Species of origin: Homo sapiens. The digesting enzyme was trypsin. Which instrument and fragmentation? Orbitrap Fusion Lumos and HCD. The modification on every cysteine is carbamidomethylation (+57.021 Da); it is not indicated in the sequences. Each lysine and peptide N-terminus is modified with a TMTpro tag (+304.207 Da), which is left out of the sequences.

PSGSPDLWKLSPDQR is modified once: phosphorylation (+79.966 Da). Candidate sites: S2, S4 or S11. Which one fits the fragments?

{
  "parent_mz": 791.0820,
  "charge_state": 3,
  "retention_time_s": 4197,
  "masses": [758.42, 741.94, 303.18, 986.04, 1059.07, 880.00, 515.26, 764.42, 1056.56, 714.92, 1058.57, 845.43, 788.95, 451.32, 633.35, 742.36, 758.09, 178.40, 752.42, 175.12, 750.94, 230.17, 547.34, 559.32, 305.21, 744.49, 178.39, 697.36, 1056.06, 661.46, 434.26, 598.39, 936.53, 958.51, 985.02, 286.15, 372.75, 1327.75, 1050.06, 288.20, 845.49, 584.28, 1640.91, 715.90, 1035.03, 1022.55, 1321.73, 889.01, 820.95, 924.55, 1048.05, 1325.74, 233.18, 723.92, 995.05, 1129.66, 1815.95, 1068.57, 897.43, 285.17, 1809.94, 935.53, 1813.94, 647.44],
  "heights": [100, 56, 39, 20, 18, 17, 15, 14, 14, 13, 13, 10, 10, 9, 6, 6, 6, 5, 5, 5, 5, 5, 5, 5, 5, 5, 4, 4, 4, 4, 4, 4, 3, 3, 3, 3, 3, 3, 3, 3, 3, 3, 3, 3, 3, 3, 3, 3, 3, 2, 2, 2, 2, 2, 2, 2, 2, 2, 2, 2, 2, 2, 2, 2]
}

Supporting ion data: b4 at 633.35, b9²⁺ at 788.95 and b6 at 845.43. Fit: S11, not S4. Agreement with b4 at 633.35, b9²⁺ at 788.95 and b6 at 845.43 is found for S11 but not for S2. Result: site S11, PSGSPDLWKLS[Phospho]PDQR.

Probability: 99%
What each peak is:
175.12 y1
285.17 y2-H2O
286.15 y2-NH3
303.18 y2
305.21 whole tag
515.26 y4
584.28 y5-H3PO4
633.35 b4
697.36 y6-H3PO4
714.92 y9-H3PO4²⁺
758.42 parent-H3PO4³⁺
788.95 b9²⁺
820.95 y11-H3PO4²⁺
845.43 b6
845.49 b10²⁺
880.00 b11-H3PO4²⁺
958.51 b7
986.04 b13-H3PO4²⁺
1035.03 b13²⁺
1050.06 b14-H3PO4²⁺
1129.66 y7-H3PO4
1640.91 y11-H3PO4